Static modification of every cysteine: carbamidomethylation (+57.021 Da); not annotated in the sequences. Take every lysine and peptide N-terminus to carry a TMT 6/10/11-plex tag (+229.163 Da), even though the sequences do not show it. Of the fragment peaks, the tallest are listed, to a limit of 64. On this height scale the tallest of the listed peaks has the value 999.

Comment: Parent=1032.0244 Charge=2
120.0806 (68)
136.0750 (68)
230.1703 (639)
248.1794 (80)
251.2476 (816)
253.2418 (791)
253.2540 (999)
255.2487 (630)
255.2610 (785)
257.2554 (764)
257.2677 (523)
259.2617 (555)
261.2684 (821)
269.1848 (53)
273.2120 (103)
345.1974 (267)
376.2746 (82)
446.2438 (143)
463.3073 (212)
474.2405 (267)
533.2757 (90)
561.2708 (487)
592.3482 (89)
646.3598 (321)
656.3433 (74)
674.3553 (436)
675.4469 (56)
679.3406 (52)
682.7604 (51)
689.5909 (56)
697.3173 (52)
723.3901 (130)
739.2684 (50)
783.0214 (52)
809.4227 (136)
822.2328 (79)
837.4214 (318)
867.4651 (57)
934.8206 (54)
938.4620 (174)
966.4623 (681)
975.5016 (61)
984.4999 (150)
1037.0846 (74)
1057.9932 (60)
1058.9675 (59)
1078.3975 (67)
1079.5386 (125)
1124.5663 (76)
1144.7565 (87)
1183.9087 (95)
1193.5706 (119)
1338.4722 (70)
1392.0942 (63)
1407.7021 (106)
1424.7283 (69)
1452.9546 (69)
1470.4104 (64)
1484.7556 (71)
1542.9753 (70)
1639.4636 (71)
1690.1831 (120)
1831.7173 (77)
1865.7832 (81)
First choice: DESLYEINFMESK
Probability correct: 99%
Elemental formula: C86[13C]8H145N17[15N]2O30S; Calculated mass: 2062.0335 Da; Intensity explained: 36%; Cleavages seen: 11 of 12; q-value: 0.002; Species: Mytilus galloprovincialis; Observed mass: 2062.034 Da; Order not fixed by the main ion series: N8-F9
Fragment matches:
376.2746 y1
463.3073 y2
592.3482 y3
723.3901 y4
984.4999 y6
345.1974 b1
474.2405 b2
561.2708 b3
674.3553 b4
837.4214 b5
966.4623 b6
1079.5386 b7
1484.7556 y10-H2O
656.3433 b4-H2O
446.2438 a2
533.2757 a3
646.3598 a4
809.4227 a5
938.4620 a6
120.0806 imm(F)
136.0750 imm(Y)
230.1703 cleaved tag

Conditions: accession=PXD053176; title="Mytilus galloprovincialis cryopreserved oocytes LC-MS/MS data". The sample originates from Mytilus galloprovincialis. Sample conditions: material: oocytes; multiplexed conditions: seawater control, DMSO 1.5 M, ethylene glycol 1.5 M, each cryoprotectant with flash freezing or monitored slow freezing; fraction: 4. Cleavage enzyme: trypsin. Spectrometer: LTQ Orbitrap Elite.